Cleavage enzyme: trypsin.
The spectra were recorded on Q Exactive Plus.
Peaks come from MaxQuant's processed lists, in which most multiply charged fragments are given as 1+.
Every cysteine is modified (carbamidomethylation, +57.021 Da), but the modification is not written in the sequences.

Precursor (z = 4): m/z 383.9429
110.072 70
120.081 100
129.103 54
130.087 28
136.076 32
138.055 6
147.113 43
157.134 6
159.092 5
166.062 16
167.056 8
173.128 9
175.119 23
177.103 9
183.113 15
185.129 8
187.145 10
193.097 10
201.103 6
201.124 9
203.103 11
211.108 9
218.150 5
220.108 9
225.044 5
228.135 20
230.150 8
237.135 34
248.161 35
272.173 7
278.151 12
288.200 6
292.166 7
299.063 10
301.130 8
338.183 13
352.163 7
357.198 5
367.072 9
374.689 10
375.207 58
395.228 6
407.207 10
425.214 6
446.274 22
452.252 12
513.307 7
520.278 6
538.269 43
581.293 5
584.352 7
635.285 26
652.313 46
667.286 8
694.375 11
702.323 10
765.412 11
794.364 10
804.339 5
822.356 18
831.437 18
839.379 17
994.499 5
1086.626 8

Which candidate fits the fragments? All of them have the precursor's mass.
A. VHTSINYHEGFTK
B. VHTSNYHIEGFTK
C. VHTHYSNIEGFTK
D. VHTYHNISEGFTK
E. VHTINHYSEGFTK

B - VHTSNYHIEGFTK. Matched ions (b and y): 8 for A, 13 for B, 9 for C, 7 for D and 7 for E.

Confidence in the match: 99%
Explained peaks:
mz,ion
120.081,imm. F
110.072,imm. H
129.103,y1-H2O
147.113,y1
248.161,y2
237.135,b2
136.076,imm. Y
130.087,y1-NH3
831.437,y7
822.356,b7-NH3
839.379,b7
338.183,b3
452.252,y4
694.375,y6
702.323,b6
407.207,b4-H2O
230.150,y2-H2O
301.130,internal YH
395.228,y3
425.214,b4
581.293,y5
994.499,y8